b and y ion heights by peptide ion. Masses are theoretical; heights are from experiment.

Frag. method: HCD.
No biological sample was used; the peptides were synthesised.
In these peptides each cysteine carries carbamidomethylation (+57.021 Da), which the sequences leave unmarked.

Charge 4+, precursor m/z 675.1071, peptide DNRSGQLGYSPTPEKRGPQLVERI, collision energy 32
132.102 [6] "y1"
230.077 [13] "b2"
265.620 [11] "b5^2+"
288.203 [53] "y2"
329.649 [62] "b6^2+"
386.191 [68] "b7^2+"
399.247 [8] "y10^3+"
414.702 [130] "b8^2+"
417.246 [8] "y3"
427.758 [3] "y7^2+"
474.612 [306] "y12^3+"
496.233 [54] "b9^2+"
508.295 [65] "y13^3+"
516.314 [14] "y4"
530.232 [49] "b5"
534.320 [17] "y9^2+"
539.749 [90] "b10^2+"
540.646 [227] "y14^3+"
544.266 [12] "b15^3+"
569.656 [249] "y15^3+"
588.276 [13] "b11^2+"
598.367 [191] "y10^2+"
624.011 [28] "y16^3+"
629.398 [11] "y5"
643.018 [36] "y17^3+"
658.290 [302] "b6"
662.888 [45] "y11^2+"
680.713 [14] "y18^3+"
711.415 [823] "y12^2+"
761.939 [161] "y13^2+"
771.374 [125] "b7"
810.465 [999] "y14^2+"
828.396 [361] "b8"
853.981 [313] "y15^2+"
911.531 [19] "y8"
935.513 [78] "y16^2+"
964.023 [119] "y17^2+"
991.459 [95] "b9"
1020.565 [16] "y18^2+"
1078.491 [88] "b10"

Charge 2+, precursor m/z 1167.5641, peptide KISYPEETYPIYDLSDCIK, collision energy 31
147.113 [76] "y1"
242.186 [60] "b2"
260.197 [71] "y2"
420.228 [211] "y3"
492.282 [266] "b4"
535.254 [94] "y4"
622.286 [173] "y5"
718.377 [49] "b6"
735.371 [295] "y6"
847.420 [67] "b7"
850.398 [210] "y7"
921.927 [195] "y15^2+"
948.467 [116] "b8"
1003.459 [178] "y16^2+"
1013.461 [184] "y8"
1111.531 [290] "b9"
1223.598 [999] "y10"
1321.667 [113] "b11"
1386.661 [249] "y11"
1487.709 [257] "y12"
1599.758 [88] "b13"
1616.751 [161] "y13"
1712.842 [41] "b14"
1745.794 [60] "y14"
1842.847 [731] "y15"
1914.901 [68] "b16"

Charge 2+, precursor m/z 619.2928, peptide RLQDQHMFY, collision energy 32
182.081 [30] "y1"
270.192 [10] "b2"
321.172 [7] "b5^2+"
329.150 [114] "y2"
389.701 [999] "b6^2+"
398.251 [25] "b3"
455.222 [262] "b7^2+"
460.190 [13] "y3"
513.278 [322] "b4"
528.756 [90] "b8^2+"
597.249 [16] "y4"
641.337 [691] "b5"
725.308 [6] "y5"
778.395 [427] "b6"
909.436 [90] "b7"
1056.504 [4] "b8"

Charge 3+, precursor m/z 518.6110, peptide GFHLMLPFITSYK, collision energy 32
147.113 [260] "y1"
310.176 [215] "y2"
342.156 [371] "b3"
379.708 [148] "y6^2+"
397.208 [337] "y3"
398.712 [315] "b7^2+"
428.234 [672] "y7^2+"
455.240 [468] "b4"
498.256 [999] "y4"
586.281 [693] "b5"
611.340 [857] "y5"
699.365 [585] "b6"
758.408 [791] "y6"
855.461 [491] "y7"
943.486 [215] "b8"

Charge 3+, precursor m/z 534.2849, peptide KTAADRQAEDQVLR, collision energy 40
175.119 [336] "y1"
244.129 [11] "b5^2+"
288.203 [56] "y2"
387.271 [29] "y3"
515.330 [311] "y4"
543.762 [15] "b10^2+"
557.802 [237] "y9^2+"
607.792 [25] "b11^2+"
615.315 [59] "y10^2+"
630.357 [107] "y5"
650.834 [123] "y11^2+"
686.352 [597] "y12^2+"
736.876 [999] "y13^2+"
759.400 [72] "y6"
830.437 [118] "y7"

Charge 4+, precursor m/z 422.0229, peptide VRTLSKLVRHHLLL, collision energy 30
132.102 [396] "y1"
245.186 [157] "y2"
256.177 [31] "b2"
357.224 [118] "b3"
397.588 [64] "b10^3+"
443.274 [999] "b11^3+"
470.309 [42] "b4"
480.969 [824] "b12^3+"
500.824 [45] "y8^2+"
518.663 [133] "b13^3+"
527.348 [63] "b9^2+"
529.339 [141] "y13^3+"
557.341 [56] "b5"
564.872 [32] "y9^2+"
595.878 [288] "b10^2+"
608.388 [38] "y10^2+"
664.407 [786] "b11^2+"
720.949 [62] "b12^2+"

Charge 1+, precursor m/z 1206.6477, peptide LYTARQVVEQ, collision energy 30
277.155 [53] "b2"
375.187 [41] "y3"
378.202 [83] "b3"
602.314 [63] "y5"
605.341 [428] "b5"
733.399 [100] "b6"
758.416 [71] "y6"
829.453 [85] "y7"
832.468 [96] "b7"
930.500 [63] "y8"
931.536 [92] "b8"
1060.579 [999] "b9"